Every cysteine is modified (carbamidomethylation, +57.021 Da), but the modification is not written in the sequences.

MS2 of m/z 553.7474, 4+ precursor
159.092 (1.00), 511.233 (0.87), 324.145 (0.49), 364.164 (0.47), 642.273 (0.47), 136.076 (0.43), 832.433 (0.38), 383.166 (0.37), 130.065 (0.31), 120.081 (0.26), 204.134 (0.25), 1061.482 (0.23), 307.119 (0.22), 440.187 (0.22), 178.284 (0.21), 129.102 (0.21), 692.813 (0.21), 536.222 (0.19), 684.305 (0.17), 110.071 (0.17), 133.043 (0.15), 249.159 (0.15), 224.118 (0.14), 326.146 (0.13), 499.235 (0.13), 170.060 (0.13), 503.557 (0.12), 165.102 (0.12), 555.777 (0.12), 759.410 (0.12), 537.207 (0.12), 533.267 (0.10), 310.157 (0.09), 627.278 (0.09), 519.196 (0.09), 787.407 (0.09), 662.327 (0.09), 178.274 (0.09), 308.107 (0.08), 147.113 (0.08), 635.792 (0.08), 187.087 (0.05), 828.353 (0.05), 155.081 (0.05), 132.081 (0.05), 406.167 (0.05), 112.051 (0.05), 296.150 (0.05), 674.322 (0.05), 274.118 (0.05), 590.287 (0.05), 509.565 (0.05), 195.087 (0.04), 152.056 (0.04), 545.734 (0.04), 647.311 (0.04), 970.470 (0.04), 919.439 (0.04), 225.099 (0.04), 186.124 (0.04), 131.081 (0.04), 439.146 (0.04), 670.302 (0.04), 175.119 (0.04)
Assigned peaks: y1 (147.113), y2 (204.134), y3 (364.164), y4 (511.233), y5 (642.273), y6 (828.353), b2 (324.145), b8++ (499.235), b9++ (555.777), b10++ (635.792), b11++ (692.813), y1-H2O (129.102), y2-H2O (186.124), y6-NH3++ (406.167), b10-NH3++ (627.278), b11-NH3++ (684.305), a2 (296.150), internal-HS (225.099), internal-FC (308.107), internal-MFC (439.146), immonium H (110.071), immonium F (120.081), immonium C(cam) (133.043), immonium W (159.092)
Peptide call: WHSGERPFICNWMFCGK - near certain, 99%
Formula: C100H138N28O24S3; Precursor error: +0.2 ppm; Intensity explained: 53%; Bonds covered: 10 of 16; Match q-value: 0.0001; Protein's organism: Mus musculus; Measured neutral mass: 2210.960 Da; Residues the ladder does not order: W1-H2, S3-F8

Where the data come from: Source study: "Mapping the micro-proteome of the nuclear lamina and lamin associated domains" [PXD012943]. The specimen is from Mus musculus. The digest was prepared with trypsin. MS/MS on LTQ Orbitrap, fragmentation by HCD.